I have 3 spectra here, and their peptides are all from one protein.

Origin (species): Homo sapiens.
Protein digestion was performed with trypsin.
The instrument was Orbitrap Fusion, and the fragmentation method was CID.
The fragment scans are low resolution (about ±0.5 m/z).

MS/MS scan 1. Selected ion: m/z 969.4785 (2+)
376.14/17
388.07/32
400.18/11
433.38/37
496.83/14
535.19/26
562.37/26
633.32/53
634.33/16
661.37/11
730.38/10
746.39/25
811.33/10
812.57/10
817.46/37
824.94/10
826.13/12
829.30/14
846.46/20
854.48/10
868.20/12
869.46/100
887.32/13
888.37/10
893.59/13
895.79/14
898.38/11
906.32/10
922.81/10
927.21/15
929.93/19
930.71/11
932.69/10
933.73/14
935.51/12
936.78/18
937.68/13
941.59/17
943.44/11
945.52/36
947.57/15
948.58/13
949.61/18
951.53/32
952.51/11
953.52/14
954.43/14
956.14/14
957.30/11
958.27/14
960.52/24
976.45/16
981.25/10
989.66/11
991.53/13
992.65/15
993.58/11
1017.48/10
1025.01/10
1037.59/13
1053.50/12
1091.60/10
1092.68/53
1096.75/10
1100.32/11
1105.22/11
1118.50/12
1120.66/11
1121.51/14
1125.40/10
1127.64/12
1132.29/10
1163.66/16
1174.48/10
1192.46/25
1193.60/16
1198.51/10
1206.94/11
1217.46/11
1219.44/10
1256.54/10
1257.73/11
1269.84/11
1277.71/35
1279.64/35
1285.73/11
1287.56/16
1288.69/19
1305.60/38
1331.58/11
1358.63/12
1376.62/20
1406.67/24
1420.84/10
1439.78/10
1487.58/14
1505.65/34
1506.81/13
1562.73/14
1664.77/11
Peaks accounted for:
ion	m/z
y(1)	376.14
y(2)	433.38
y(3)	562.37
y(4)	633.32
y(5)	746.39
y(6)	817.46
y(7)	945.52
y(8)	1092.68
y(9)	1163.66
y(10)	1277.71
y(11)	1406.67
y(13)^2	824.94
b(6)	661.37
b(8)	846.46
b(10)	1121.51
b(11)	1192.46
b(12)	1305.60
b(13)	1376.62
b(14)	1505.65
b(15)	1562.73
b(8)-NH3	829.30
b(11)-H2O	1174.48
b(12)-H2O	1287.56
b(13)-H2O	1358.63
b(14)-H2O	1487.58
precursor-H2O^2	960.52
y(4) isotope	634.33
b(11) isotope	1193.60
b(14) isotope	1506.81
Proposed peptide: SSDEIENAFQALAEGK(+229.16) (90%)

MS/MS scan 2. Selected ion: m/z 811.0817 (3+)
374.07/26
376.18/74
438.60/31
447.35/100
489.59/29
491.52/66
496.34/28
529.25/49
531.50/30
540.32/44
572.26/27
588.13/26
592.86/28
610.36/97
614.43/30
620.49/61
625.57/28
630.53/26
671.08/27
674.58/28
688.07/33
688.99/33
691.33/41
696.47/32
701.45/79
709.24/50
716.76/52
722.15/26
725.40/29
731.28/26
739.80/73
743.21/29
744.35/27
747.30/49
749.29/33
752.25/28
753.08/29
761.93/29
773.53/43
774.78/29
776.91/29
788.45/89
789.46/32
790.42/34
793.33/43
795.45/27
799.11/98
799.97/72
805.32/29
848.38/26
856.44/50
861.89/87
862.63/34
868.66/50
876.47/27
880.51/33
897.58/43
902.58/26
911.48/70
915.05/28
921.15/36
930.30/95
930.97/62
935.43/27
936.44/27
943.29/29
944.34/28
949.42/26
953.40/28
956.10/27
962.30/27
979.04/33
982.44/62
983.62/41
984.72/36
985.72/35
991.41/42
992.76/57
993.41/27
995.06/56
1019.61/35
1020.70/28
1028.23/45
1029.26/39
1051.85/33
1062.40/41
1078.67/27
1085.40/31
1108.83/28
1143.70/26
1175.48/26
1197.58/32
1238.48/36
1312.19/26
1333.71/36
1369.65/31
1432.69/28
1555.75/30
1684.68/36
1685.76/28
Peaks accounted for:
ion	m/z
y(1)	376.18
y(2)	447.35
y(3)	610.36
y(4)	747.30
y(5)	876.47
y(6)	991.41
y(7)	1062.40
y(8)	1175.48
y(11)^2	753.08
y(12)^2	788.45
y(13)^2	861.89
y(14)^2	930.30
y(15)^2	995.06
y(16)^2	1051.85
y(16)^3	701.45
y(17)^2	1108.83
y(17)^3	739.80
y(18)^3	773.53
b(6)	709.24
b(7)	856.44
b(9)^2	529.25
b(12)	1369.65
b(14)	1555.75
b(15)	1684.68
b(16)^2	911.48
b(17)^2	992.76
b(16)-H2O^2	902.58
y(6)^2 or y(11)-H2O^3	496.34
b(5) or b(10)^2	572.26
precursor-H2O^3	805.32
b(15) isotope	1685.76
Proposed peptide: ITDLEHFAESLIADEHYAK(+229.16) (99%)

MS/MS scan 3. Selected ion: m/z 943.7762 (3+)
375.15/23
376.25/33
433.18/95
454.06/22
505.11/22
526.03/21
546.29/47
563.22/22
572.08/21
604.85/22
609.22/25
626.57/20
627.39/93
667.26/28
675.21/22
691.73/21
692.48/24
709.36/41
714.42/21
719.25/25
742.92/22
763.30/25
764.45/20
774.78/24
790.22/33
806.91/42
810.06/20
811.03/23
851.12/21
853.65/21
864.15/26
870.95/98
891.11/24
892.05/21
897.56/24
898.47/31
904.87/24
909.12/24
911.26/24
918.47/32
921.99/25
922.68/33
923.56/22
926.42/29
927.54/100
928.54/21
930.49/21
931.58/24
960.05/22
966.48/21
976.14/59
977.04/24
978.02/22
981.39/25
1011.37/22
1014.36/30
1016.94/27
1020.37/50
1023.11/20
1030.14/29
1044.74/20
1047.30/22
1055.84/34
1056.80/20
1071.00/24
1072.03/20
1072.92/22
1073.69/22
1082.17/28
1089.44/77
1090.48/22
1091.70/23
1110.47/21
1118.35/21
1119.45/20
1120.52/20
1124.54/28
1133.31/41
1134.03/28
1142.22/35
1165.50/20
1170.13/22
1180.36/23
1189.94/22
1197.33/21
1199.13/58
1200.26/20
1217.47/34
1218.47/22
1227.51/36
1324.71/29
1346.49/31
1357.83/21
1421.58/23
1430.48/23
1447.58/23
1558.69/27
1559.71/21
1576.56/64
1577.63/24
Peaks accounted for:
ion	m/z
y(1)	376.25
y(2)	433.18
y(3)	546.29
y(4)	709.36
y(6)	897.56
y(10)^2	627.39
y(11)^2	691.73
y(13)^2	806.91
y(14)^2	870.95
y(15)^2	927.54
y(16)^2	1020.37
y(17)^2	1055.84
y(18)^2	1120.52
y(22)^2	1357.83
b(6)	719.25
b(7)	790.22
b(9)	1089.44
b(10)	1217.47
b(11)	1346.49
b(12)	1447.58
b(13)	1576.56
b(20)^2	1142.22
b(21)^2	1199.13
b(22)^2	1227.51
b(5)-H2O	572.08
b(9) isotope	1090.48
b(10) isotope	1218.47
b(13) isotope	1577.63
Proposed peptide: DTEDEEAWIQETEPSATSTYLGK(+229.16) (99%)

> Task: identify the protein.
Spectrin alpha chain, erythrocytic 1 (SPTA1, P02549).